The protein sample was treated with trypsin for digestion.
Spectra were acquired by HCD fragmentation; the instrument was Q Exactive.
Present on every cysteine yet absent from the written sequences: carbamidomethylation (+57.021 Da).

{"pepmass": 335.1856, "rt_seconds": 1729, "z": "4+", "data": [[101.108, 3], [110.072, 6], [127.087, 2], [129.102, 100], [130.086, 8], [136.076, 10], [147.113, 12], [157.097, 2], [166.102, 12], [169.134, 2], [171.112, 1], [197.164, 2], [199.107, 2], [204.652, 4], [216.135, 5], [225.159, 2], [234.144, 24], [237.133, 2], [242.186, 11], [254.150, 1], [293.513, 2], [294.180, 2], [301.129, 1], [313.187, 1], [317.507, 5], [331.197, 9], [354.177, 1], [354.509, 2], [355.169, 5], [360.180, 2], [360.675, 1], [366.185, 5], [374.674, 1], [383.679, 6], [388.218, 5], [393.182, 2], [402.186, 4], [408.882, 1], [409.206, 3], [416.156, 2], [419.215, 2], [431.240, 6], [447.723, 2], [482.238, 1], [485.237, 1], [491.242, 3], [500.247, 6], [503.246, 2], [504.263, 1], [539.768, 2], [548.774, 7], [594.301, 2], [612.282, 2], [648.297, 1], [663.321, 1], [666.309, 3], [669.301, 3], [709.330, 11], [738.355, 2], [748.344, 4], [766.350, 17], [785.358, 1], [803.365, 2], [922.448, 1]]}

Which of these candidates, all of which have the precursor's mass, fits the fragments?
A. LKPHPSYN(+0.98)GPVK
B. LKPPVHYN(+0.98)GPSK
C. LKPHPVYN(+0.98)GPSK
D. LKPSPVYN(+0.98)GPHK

(B)

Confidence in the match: 99%
Fragment ions:
- y1, 147.113
- y2, 234.144
- y3, 331.197
- y3++, 166.102
- y4, 388.218
- y5, 503.246
- y6, 666.309
- y7, 803.365
- y7++, 402.186
- y9++, 500.247
- y10++, 548.774
- y10+++, 366.185
- y11+++, 408.882
- b2, 242.186
- b8+++, 317.507
- b9++, 504.263
- y1-H2O, 129.102
- y1-NH3, 130.086
- y2-H2O, 216.135
- y3-H2O, 313.187
- y3-H2O++, 157.097
- y5-H2O, 485.237
- y6-H2O, 648.297
- y7-H2O, 785.358
- y7-H2O++, 393.182
- y9-H2O++, 491.242
- y10-H2O++, 539.768
- b2-NH3, 225.159
- int. VH, 237.133
- int. PPV, 294.180
- int. HY, 301.129
- int. HYN(+0.98), 416.156
- int. PPVH, 431.240
- int. PPVHY, 594.301
- int. PVHYN(+0.98)G, 669.301
- int. PPVHYN(+0.98), 709.330
- K immonium, 101.108
- H immonium, 110.072
- Y immonium, 136.076